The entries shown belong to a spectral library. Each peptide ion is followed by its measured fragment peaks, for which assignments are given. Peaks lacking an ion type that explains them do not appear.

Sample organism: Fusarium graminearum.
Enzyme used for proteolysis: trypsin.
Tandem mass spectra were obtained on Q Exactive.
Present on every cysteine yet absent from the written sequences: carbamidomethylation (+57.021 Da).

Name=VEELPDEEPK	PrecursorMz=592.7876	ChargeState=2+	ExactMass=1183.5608
84.045=8 immonium E-H2O,
84.082=7 immonium K-NH3,
86.097=26 immonium L/I,
102.056=15 immonium E,
129.103=11 y1-H2O,
130.087=3 y1-NH3,
147.113=8 y1,
201.124=81 a2,
213.088=12 internal PD,
215.140=6 internal EL-CO,
226.155=8 y2-H2O,
229.119=94 b2,
231.098=3 internal EE-CO,
241.082=5 internal EE-H2O,
243.135=3 internal EL,
244.166=49 y2,
245.077=2 internal DE,
259.093=16 internal EE,
326.172=2 internal LPD,
330.165=4 a3,
342.131=15 internal PDE,
354.167=3 internal EEL-H2O,
355.199=11 y3-H2O,
357.670=17 y6++,
358.162=47 b3,
372.178=6 internal EEL,
373.211=5 y3,
374.118=4 internal DEE,
443.250=2 a4,
471.174=40 internal PDEE,
471.244=2 b4,
484.240=5 y4-H2O,
502.252=18 y4,
568.227=2 internal PDEEP,
617.279=8 y5,
696.317=5 y6-H2O,
714.332=100 y6,
827.417=21 y7,
938.451=9 y8-H2O,
956.460=29 y8,
1067.485=3 y9-H2O,
1085.502=8 y9
//
ID confidence: 0.99

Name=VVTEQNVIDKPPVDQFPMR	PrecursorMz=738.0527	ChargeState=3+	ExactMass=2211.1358
171.150=41 a2,
175.120=5 y1,
186.124=5 internal NV-CO,
199.145=22 b2,
203.103=9 internal TE-CO,
213.087=3 internal TE-H2O,
214.119=8 internal NV,
231.098=8 internal TE,
240.098=3 internal EQ-H2O,
243.110=8 internal QN,
244.130=9 internal DK,
258.109=3 internal EQ,
282.182=6 b3-H2O,
300.192=4 b3,
327.203=3 internal NVI,
342.178=6 internal QNV,
354.142=3 internal EQN-H2O,
357.214=3 internal IDK,
359.157=8 internal TEQ,
372.153=3 internal EQN,
386.186=3 y3-NH3,
403.213=9 y3,
411.227=3 b4-H2O,
471.221=3 internal EQNV,
473.202=10 internal TEQN,
495.249=5 y8++,
543.775=43 y9++,
550.281=5 y4,
607.824=6 y10++,
608.324=7 y10++ 13C,
665.337=6 y11++,
671.338=3 b6,
678.340=26 y5,
721.881=10 y12++,
771.414=5 y13++,
793.365=11 y6,
828.439=5 y14++,
828.943=5 y14++ 13C,
883.953=6 y15-NH3++,
948.475=5 y16-NH3++,
989.490=27 y8,
1007.510=11 y17++,
1008.009=20 y17++ 13C,
1069.517=4 y9-NH3,
1086.543=100 y9,
1214.636=14 y10,
1329.665=15 y11,
1442.754=12 y12,
1443.749=12 y12 13C
//
ID confidence: 0.99

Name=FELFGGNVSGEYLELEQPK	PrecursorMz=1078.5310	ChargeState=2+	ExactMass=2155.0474
205.097=5 internal FG,
226.156=5 y2-H2O,
229.094=4 internal GGN,
233.166=7 internal LF-CO,
243.134=7 internal EL,
244.166=33 y2,
249.124=30 a2,
261.161=6 internal LF,
277.119=100 b2,
328.163=6 internal GGNV,
354.215=12 y3-H2O,
355.198=16 y3-NH3,
376.162=9 internal FGGN,
390.204=36 b3,
483.257=4 y4-H2O,
501.269=15 y4,
537.273=4 b4,
614.353=21 y5,
743.396=18 y6,
748.331=8 b7-NH3,
847.409=4 b8-NH3,
856.481=16 y7,
864.420=6 b8,
1019.544=18 y8,
1148.585=7 y9,
1205.606=31 y10,
1274.635=4 y11-H2O,
1275.630=4 y11-H2O 13C,
1292.643=76 y11,
1391.715=16 y12,
1505.748=9 y13,
1562.775=14 y14,
1602.760=5 y15-NH3,
1619.800=40 y15,
1766.863=12 y16
//
ID confidence: 0.99

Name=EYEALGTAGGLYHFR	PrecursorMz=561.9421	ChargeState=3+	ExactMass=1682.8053
120.081=5 immonium F,
131.082=9 internal GT-CO,
136.076=39 immonium Y,
141.066=10 internal GT-H2O,
145.097=4 internal TA-CO,
155.082=4 internal TA-H2O,
157.134=15 internal AL-CO,
159.077=9 internal GT,
171.113=4 internal LG,
173.092=12 internal TA,
175.119=18 y1,
185.129=8 internal AL,
186.088=4 internal AGG,
201.088=21 internal EA,
228.135=4 internal GGL,
242.151=3 internal ALG,
254.150=8 internal LGT-H2O,
265.119=70 a2,
272.161=5 internal LGT,
275.103=44 b2-H2O,
293.113=14 b2,
311.658=7 y4++,
322.188=21 y2,
368.199=3 y5++,
396.714=8 y6++,
404.146=53 b3-H2O,
422.156=6 b3,
425.222=25 y7++,
442.221=6 y3-NH3,
459.248=33 y3,
460.742=30 y8++,
475.183=14 b4-H2O,
502.261=5 y9-H2O++,
511.264=11 y9++,
530.772=21 y10-H2O++,
539.777=27 y10++,
587.314=4 y11-H2O++,
587.818=5 y11-H2O++ 13C,
596.316=7 y11++,
622.312=47 y4,
735.394=16 y5,
792.417=28 y6,
832.408=8 y7-NH3,
849.438=100 y7,
903.456=4 y8-NH3,
920.476=58 y8,
1021.524=12 y9,
1060.531=3 y10-H2O,
1061.532=4 y10-H2O 13C,
1078.546=39 y10
//
ID confidence: 0.99